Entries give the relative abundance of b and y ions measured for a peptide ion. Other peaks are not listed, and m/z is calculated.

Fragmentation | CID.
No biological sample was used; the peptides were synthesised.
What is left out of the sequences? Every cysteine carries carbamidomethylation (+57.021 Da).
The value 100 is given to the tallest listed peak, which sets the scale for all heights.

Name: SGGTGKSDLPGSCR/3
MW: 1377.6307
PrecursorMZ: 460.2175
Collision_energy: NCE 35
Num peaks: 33
145.061 1 b2
175.119 1 y1
202.082 1 b3
211.594 1 y3^2+
240.105 1 y4^2+
288.632 100 y5^2+
303.130 1 b4
335.150 1 y2
345.174 2 y6^2+
345.656 2 b8^2+
360.151 1 b5
402.198 13 b9^2+
402.687 5 y7^2+
422.182 2 y3
446.203 1 y8^2+
450.725 5 b10^2+
479.203 13 y4
479.235 13 b11^2+
488.246 1 b6
510.251 1 y9^2+
522.751 1 b12^2+
538.761 3 y10^2+
575.278 1 b7
576.256 28 y5
589.285 1 y11^2+
617.796 5 y12^2+
646.307 1 y13^2+
689.340 1 y6
690.305 5 b8
803.389 31 b9
804.367 12 y7
891.399 1 y8
957.464 1 b11

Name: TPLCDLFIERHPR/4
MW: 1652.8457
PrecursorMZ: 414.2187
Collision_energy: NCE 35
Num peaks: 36
136.589 2 y2^2+
137.082 1 y3^3+
175.119 1 y1
189.115 5 y4^3+
199.108 3 b2
205.119 1 y3^2+
232.130 1 y5^3+
269.824 5 y6^3+
272.172 4 y2
283.169 4 y4^2+
312.192 3 b3
318.847 26 y7^3+
347.691 20 y5^2+
356.542 45 y8^3+
394.884 5 y9^3+
404.233 100 y6^2+
409.231 1 y3
448.228 7 y10^3+
461.568 3 b11^3+
472.222 2 b4
477.767 99 y7^2+
485.922 41 y11^3+
493.919 1 b12^3+
518.273 48 y12^3+
534.309 6 y8^2+
565.332 11 y4
587.249 48 b5
591.823 7 y9^2+
623.318 1 b10^2+
671.838 4 y10^2+
700.333 18 b6
728.380 1 y11^2+
740.374 1 b12^2+
847.402 3 b7
960.486 1 b8
1089.529 1 b9

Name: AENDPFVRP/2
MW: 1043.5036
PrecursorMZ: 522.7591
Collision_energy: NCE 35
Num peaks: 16
201.087 23 b2
272.172 100 y2
315.130 11 b3
371.240 13 y3
422.719 24 y7^2+
430.157 58 b4
465.227 68 b8^2+
487.241 8 y8^2+
518.309 5 y4
527.210 1 b5
615.361 95 y5
674.278 9 b6
730.388 20 y6
773.346 72 b7
844.431 53 y7
929.448 37 b8

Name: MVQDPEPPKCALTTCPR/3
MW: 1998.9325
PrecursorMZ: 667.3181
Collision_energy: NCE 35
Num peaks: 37
216.605 1 y3^2+
231.116 8 b2
267.129 1 y4^2+
272.172 7 y2
317.652 1 y5^2+
359.175 17 b3
374.195 3 y6^2+
432.202 9 y3
474.202 31 b4
489.728 1 y8^2+
533.250 29 y4
571.254 9 b5
591.768 9 b10^2+
602.302 4 y10^2+
627.286 23 b11^2+
634.298 54 y5
650.829 39 y11^2+
683.828 27 b12^2+
700.297 24 b6
715.350 3 y12^2+
747.382 22 y6
763.876 100 y13^2+
784.876 4 b14^2+
797.350 2 b7
818.419 4 y7
821.390 67 y14^2+
864.891 4 b15^2+
894.403 1 b8
913.418 1 b16^2+
978.450 4 y8
1022.498 1 b9
1106.545 1 y9
1182.528 1 b10
1253.565 3 b11
1300.650 1 y11
1366.649 1 b12
1568.745 1 b14

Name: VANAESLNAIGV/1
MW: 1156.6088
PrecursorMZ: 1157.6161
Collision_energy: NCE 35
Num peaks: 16
356.193 1 b4
359.229 1 y4
473.272 1 y5
485.235 2 b5
572.267 1 b6
586.356 2 y6
673.388 2 y7
685.352 4 b7
799.394 6 b8
802.430 1 y8
870.432 45 b9
873.468 1 y9
983.516 100 b10
987.511 1 y10
1040.537 16 b11
1058.548 1 y11

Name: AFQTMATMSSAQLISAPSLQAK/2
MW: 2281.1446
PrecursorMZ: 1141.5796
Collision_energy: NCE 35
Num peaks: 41
346.208 2 y3
347.171 1 b3
448.219 1 b4
459.293 2 y4
546.325 1 y5
578.340 1 y11^2+
579.260 1 b5
613.859 1 y12^2+
643.377 100 y6
650.297 1 b6
657.375 1 y13^2+
714.414 39 y7
751.344 2 b7
766.411 1 y15^2+
801.446 96 y8
852.453 1 y17^2+
882.385 5 b8
914.531 27 y9
917.974 1 y18^2+
968.498 1 y19^2+
969.417 3 b9
1027.615 16 y10
1056.449 1 b10
1127.486 2 b11
1155.673 9 y11
1226.710 9 y12
1255.545 6 b12
1313.742 9 y13
1368.629 23 b13
1400.774 17 y14
1481.713 56 b14
1531.815 5 y15
1568.745 24 b15
1632.863 4 y16
1639.782 29 b16
1703.900 3 y17
1736.835 1 b17
1823.867 1 b18
1834.940 1 y18
1935.988 1 y19
1936.951 6 b19

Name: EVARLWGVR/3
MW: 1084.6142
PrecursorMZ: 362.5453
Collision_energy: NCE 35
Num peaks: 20
166.108 3 y3^2+
175.119 2 y1
228.632 1 b4^2+
229.118 1 b2
259.148 7 y4^2+
274.187 5 y2
285.174 1 b5^2+
300.155 6 b3
315.690 1 y5^2+
331.209 100 y3
378.214 1 b6^2+
393.740 13 y6^2+
406.724 1 b7^2+
429.259 24 y7^2+
456.257 3 b4
456.259 3 b8^2+
478.793 1 y8^2+
517.288 15 y4
569.341 1 b5
630.372 3 y5

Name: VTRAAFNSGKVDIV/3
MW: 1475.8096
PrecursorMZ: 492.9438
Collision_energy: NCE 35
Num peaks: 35
179.116 1 b3^2+
201.123 1 b2
214.634 1 b4^2+
231.170 1 y2
250.153 1 b5^2+
287.184 1 y5^2+
323.687 1 b6^2+
346.197 1 y3
357.224 2 b3
359.211 2 y7^2+
380.709 6 b7^2+
416.232 8 y8^2+
424.225 4 b8^2+
428.262 1 b4
452.735 1 b9^2+
489.766 1 y9^2+
499.299 4 b5
516.783 1 b10^2+
525.285 1 y10^2+
566.317 2 b11^2+
573.361 1 y5
623.831 13 b12^2+
630.382 11 y6
638.854 2 y12^2+
646.367 7 b6
680.373 100 b13^2+
689.378 2 y13^2+
717.414 8 y7
760.410 3 b7
831.457 1 y8
847.442 1 b8
904.464 1 b9
978.525 1 y9
1032.558 1 b10
1131.627 1 b11

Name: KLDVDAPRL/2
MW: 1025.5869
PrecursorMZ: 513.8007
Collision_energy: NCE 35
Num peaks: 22
242.186 8 b2
286.158 1 b5^2+
286.164 1 y5^2+
288.203 1 y2
321.676 1 b6^2+
335.698 1 y6^2+
357.213 18 b3
370.203 1 b7^2+
385.256 12 y3
393.211 1 y7^2+
448.253 19 b8^2+
449.753 4 y8^2+
456.282 100 b4
456.293 100 y4
571.309 91 b5
571.320 91 y5
642.346 6 b6
670.388 40 y6
739.398 1 b7
785.415 88 y7
895.500 1 b8
898.499 57 y8